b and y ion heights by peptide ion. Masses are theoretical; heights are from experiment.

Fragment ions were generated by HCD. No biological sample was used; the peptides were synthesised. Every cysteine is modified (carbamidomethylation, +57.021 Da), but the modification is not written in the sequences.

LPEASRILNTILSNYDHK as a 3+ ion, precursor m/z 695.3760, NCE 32
147.113   36 y1
211.144   42 b2
284.172   51 y2
327.682   6 b6^2
340.187   9 b3
384.224   8 b7^2
438.714   18 y7^2
440.766   4 b8^2
497.788   15 b9^2
548.311   51 b10^2
562.262   8 y4
654.357   7 b6
676.305   12 y5
763.337   65 y6
767.441   14 b7
837.452   13 y14^2
843.465   7 b15^2
872.971   40 y15^2
876.421   100 y7
937.492   62 y16^2
986.018   56 y17^2
989.505   17 y8
994.568   7 b9
1090.553   10 y9
1095.616   29 b10
1204.596   8 y10
1208.700   11 b11

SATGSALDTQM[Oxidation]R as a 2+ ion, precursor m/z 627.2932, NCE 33
159.076   79 b2
175.119   35 y1
260.124   24 b3
317.146   17 b4
322.154   11 y2
390.189   6 y6^2
404.178   6 b5
425.708   6 y7^2
450.213   11 y3
475.215   9 b6
548.259   10 y10^2
551.261   54 y4
588.299   11 b7
666.288   100 y5
779.372   95 y6
850.409   52 y7
937.441   41 y8
994.462   54 y9
1095.510   21 y10

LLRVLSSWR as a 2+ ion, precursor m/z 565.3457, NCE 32
175.119   100 y1
227.175   20 b2
383.277   24 b3
385.250   14 b7^2
448.230   5 y3
452.262   18 y7^2
478.290   5 b8^2
482.345   8 b4
508.804   9 y8^2
535.262   28 y4
595.429   17 b5
648.346   35 y5
682.461   6 b6
747.415   63 y6
769.493   31 b7
955.572   39 b8

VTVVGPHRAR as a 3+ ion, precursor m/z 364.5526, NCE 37
175.119   100 y1
201.123   70 b2
318.688   41 y5^2
347.199   60 y6^2
396.733   67 y7^2
446.267   24 y8^2
636.369   19 y5
693.390   15 y6

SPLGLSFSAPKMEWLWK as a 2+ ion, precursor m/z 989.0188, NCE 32
147.113   22 y1
185.092   35 b2
298.176   20 b3
333.192   100 y2
355.198   87 b4
446.276   21 y3
468.282   64 b5
555.314   25 b6
559.297   2 y8^2
632.355   33 y4
638.331   3 y10^2
702.382   13 b7
711.866   7 y11^2
755.382   18 y12^2
761.398   13 y5
766.384   2 b14^2
789.414   12 b8
811.924   9 y13^2
822.926   6 b15^2
840.434   30 y14^2
860.451   21 b9
892.439   11 y6
896.976   8 y15^2
915.966   5 b16^2
945.503   17 y16^2
957.504   4 b10
1020.534   5 y7
1117.586   83 y8
1188.623   29 y9
1216.639   4 b12
1275.655   45 y10
1345.682   10 b13
1422.724   25 y11
1509.756   38 y12
1531.761   5 b14
1622.840   5 y13
1644.845   9 b15
1679.861   8 y14
1792.945   2 y15

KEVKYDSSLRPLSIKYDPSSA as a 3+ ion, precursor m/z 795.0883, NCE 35
177.087   21 y2
258.145   19 b2
264.119   15 y3
357.213   34 b3
361.172   100 y4
476.199   11 y5
485.308   14 b4
603.828   5 b10^2
639.262   2 y6
648.372   5 b5
708.896   4 b12^2
723.901   2 y13^2
752.412   10 b13^2
763.398   16 b6
767.357   5 y7
808.954   15 b14^2
810.933   7 y15^2
850.430   4 b7
868.447   7 y16^2
873.001   7 b15^2
949.978   12 y17^2
954.533   3 b16^2
1012.047   18 b17^2
1014.026   7 y18^2
1060.573   3 b18^2
1063.560   5 y19^2
1177.610   3 y11

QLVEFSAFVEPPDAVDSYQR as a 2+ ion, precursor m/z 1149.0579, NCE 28
175.119   4 y1
242.150   10 b2
341.218   7 b3
470.261   7 b4
553.273   10 y4
617.329   6 b5
668.300   6 y5
704.361   3 b6
767.368   3 y6
775.398   8 b7
838.405   9 y7
922.467   9 b8
953.432   4 y8
1021.535   8 b9
1050.485   5 y9
1147.538   100 y10
1150.578   7 b10
1276.580   30 y11
1375.649   20 y12
1522.717   18 y13
1593.754   9 y14
1680.786   7 y15
1827.855   3 y16

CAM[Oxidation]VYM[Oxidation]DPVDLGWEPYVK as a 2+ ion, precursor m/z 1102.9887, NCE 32
147.113   5 y1
232.075   19 b2
246.181   15 y2
379.110   100 b3
409.245   5 y3
478.179   27 b4
506.297   98 y4
635.340   16 y5
641.242   8 b5
651.840   1 y11^2
788.278   4 b6
821.419   8 y6
878.441   28 y7
903.305   7 b7
991.525   25 y8
1099.426   2 b9
1106.552   14 y9
1205.620   3 y10
1302.673   52 y11
1417.700   17 y12
1564.735   7 y13
1727.799   7 y14
1826.867   1 y15

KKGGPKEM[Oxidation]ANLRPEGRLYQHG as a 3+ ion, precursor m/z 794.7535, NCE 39
129.102   100 b2^2
186.124   2 b4^2
213.098   44 y2
257.197   14 b2
314.219   6 b3
341.157   5 y3
371.240   4 b4
468.293   4 b5
504.220   4 y4
528.765   2 y9^2
617.304   4 y5
663.357   6 y11^2
663.869   3 b12^2
720.379   5 y12^2
755.897   19 y13^2
773.405   30 y6
829.415   3 y14^2
830.427   21 y7
1006.510   7 y17^2
1035.021   4 y18^2
1056.522   39 y9
1057.546   14 b10
1063.532   14 y19^2

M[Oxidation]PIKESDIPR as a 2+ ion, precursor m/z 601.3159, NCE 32
175.119   23 y1
245.095   22 b2
272.172   26 y2
358.180   33 b3
385.256   74 y3
422.730   19 y7^2
479.272   13 y8^2
486.274   2 b4
500.283   8 y4
527.798   33 y9^2
587.315   43 y5
615.317   4 b5
716.357   93 y6
817.376   14 b7
844.452   100 y7
930.460   5 b8
957.536   29 y8
1054.589   21 y9

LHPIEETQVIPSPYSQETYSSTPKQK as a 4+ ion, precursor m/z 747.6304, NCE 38
147.113   34 y1
251.150   66 b2
275.171   24 y2
461.287   8 b4
500.319   100 y4
590.330   25 b5
601.367   14 y5
688.399   9 y6
719.372   35 b6
773.873   7 y13^2
775.431   32 y7
820.420   20 b7
822.399   33 y14^2
865.915   9 y15^2
914.442   15 y16^2
938.494   24 y8
948.479   54 b8
1025.510   7 b18^2
1039.542   19 y9
1047.547   29 b9
1168.584   20 y10
1296.643   7 y11
1383.675   31 y12
1546.738   9 y13